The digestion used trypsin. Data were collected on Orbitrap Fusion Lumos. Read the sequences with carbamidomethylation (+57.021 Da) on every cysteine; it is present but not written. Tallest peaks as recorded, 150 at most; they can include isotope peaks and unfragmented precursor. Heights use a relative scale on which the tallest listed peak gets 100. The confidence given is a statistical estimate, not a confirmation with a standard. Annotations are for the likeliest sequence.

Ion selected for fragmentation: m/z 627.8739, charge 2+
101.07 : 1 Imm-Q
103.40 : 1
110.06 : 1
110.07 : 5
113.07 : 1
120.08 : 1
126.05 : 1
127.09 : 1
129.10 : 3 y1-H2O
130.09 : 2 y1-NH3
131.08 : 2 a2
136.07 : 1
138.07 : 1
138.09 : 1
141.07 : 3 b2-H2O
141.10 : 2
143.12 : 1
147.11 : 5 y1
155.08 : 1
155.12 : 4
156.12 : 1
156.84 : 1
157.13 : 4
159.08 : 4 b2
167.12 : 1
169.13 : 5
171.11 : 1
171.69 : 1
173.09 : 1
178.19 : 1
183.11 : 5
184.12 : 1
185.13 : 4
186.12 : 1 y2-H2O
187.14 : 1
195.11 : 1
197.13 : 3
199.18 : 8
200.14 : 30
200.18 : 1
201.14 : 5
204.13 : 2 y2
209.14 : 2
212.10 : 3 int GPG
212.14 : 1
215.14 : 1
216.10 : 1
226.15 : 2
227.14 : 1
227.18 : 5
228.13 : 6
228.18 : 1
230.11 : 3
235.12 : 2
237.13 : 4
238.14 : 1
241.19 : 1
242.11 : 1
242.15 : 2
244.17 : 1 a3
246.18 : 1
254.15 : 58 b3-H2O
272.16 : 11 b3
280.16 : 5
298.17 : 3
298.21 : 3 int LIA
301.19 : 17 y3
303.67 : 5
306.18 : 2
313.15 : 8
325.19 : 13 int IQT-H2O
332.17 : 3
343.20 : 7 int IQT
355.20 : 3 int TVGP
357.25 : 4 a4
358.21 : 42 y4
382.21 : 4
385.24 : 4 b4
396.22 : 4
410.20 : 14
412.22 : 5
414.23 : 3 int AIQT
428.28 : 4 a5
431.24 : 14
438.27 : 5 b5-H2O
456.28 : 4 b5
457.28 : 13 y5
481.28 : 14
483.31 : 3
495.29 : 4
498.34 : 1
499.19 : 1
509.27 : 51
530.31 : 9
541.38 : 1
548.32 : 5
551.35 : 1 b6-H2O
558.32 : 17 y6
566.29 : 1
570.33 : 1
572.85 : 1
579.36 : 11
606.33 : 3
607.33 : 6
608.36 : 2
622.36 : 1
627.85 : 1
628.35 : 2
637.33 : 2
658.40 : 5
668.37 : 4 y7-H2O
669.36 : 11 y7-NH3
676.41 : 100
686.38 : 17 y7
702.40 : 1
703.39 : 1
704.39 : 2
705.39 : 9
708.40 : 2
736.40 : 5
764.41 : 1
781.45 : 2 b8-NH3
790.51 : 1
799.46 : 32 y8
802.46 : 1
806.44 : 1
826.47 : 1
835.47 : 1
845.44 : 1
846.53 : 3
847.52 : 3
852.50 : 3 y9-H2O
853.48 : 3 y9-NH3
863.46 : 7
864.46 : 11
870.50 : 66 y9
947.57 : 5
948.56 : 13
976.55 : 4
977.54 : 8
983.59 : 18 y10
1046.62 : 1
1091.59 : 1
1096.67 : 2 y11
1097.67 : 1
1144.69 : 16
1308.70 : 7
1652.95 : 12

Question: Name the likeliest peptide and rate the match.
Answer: GTLIAIQTVGPGK (high, 99%)

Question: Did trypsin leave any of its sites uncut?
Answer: No site was missed.

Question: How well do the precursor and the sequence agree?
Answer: m/z calculated: 627.8744. Resulting error: -0.9 ppm.

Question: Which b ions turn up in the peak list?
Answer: b2, b3, b4 and b5.

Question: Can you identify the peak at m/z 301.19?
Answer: The signal at m/z 301.19 is annotated y3: the last 3 residues (PGK), charge 1+.